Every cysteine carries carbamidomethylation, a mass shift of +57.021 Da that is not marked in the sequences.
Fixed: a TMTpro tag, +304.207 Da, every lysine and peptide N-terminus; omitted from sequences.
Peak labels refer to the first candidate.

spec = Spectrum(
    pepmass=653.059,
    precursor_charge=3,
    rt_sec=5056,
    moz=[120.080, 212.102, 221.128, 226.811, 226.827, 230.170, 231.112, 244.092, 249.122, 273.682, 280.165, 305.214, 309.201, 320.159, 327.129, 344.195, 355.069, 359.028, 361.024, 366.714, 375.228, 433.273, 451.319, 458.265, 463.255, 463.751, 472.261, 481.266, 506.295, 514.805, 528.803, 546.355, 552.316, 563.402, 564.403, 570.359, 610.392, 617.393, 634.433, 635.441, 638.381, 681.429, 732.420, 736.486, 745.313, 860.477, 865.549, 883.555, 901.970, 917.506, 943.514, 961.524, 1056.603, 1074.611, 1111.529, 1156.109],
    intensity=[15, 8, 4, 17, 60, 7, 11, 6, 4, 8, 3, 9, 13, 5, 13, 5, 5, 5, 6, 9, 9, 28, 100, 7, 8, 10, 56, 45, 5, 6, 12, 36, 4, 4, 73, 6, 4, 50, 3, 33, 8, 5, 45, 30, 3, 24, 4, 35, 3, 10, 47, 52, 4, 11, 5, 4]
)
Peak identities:
| m/z | ion |
|---|---|
| 451.319 | y1+ |
| 564.403 | y2+ |
| 635.441 | y3+ |
| 736.486 | y4+ |
| 883.555 | y5+ |
| 433.273 | b1+ |
| 546.355 | b2+ |
| 617.393 | b3+ |
| 732.420 | b4+ |
| 860.477 | b5+ |
| 961.524 | b6+ |
| 1074.611 | b7+ |
| 865.549 | y5-H2O+ |
| 943.514 | b6-H2O+ |
| 1056.603 | b7-H2O+ |
| 221.128 | int. FT-CO |
| 231.112 | int. FT-H2O |
| 244.092 | int. DQ |
| 249.122 | int. FT |
| 320.159 | int. FTA |
| 463.255 | int. TIFT |
| 120.080 | Imm-F |
| 305.214 | whole tag |
Proposed peptide: QLADQTIFTALK
Confidence: 0.99
Modifications: only the fixed ones
Formula: C77[13C]14H151N17[15N]4O25
Calculated monoisotopic mass: 1956.1541 Da
Intensity explained: 63%
Bonds covered: 11 of 11
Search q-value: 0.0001
Measured neutral mass: 1956.155 Da

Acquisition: Cleaved with trypsin. Run on Orbitrap Fusion Lumos.